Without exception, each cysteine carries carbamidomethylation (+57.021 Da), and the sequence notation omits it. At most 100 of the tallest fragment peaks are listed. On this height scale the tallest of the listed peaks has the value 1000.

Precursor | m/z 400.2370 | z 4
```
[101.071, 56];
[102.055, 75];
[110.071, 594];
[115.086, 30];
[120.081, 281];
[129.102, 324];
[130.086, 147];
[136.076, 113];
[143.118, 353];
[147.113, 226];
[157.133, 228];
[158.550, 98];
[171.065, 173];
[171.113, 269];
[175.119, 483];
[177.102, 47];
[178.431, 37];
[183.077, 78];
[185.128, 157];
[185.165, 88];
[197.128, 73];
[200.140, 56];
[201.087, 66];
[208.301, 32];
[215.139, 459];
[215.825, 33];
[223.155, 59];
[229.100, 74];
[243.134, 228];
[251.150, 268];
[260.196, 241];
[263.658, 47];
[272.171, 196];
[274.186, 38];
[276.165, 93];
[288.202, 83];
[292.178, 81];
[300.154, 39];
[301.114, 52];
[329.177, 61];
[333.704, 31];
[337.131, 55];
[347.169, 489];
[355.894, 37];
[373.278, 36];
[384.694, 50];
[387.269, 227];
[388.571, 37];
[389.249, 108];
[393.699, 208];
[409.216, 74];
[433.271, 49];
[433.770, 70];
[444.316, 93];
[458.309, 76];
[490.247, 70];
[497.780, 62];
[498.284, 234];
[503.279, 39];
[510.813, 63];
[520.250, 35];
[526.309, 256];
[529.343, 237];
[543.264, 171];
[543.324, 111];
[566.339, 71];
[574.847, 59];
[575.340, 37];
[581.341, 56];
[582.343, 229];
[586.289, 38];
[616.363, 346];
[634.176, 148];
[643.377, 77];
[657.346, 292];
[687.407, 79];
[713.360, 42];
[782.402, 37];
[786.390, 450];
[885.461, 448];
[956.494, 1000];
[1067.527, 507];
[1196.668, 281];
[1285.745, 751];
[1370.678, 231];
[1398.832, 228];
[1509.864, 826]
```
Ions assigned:
y1 +R 175.119
y2 +L 288.202
y3 +V 387.269
y4 +A 458.309
y5 +A 529.343
y6(2+) +H 333.704
y9(2+) +LQL 510.813
y10(2+) +Q 574.847
y11 +H 1285.745
y11(2+) 643.377
y12 +L 1398.832
y10-NH3(2+) 566.339
y13-NH3 1509.864
b2-NH3 183.077
Imm-Q 101.071
Imm-H 110.071
Putative peptide: AQLHQLQLHAAVLR, probability 99%
PTMs: none; Elemental formula: C71H120N24O18; Theoretical neutral mass: 1596.9212 Da; Matched intensity: 26%; Cleavages seen: 10 of 13; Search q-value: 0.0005; Species: Homo sapiens; Order not fixed by the main ion series: A1-Q2, L6-L8

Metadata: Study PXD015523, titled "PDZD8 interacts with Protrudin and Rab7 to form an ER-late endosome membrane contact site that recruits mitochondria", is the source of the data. The sample material stems from Homo sapiens. DSP-crosslinked HCT116 lysates; antibody pull-down on protein G magnetic beads, on-column trypsin digestion, C18 StageTips; 50 cm PepMap column, 140 min gradient, Q Exactive Plus, data-dependent top-10 HCD; MaxQuant/Andromeda peak lists. Sample details: strain: HCT116; material: cells; treatment: DSP crosslinking; extract: immunoprecipitation, on-bead tryptic digest. The peptides come from proteins digested with trypsin. Spectra from Q Exactive Plus. Fragments with a clear isotope pattern were recalculated as singly charged ions.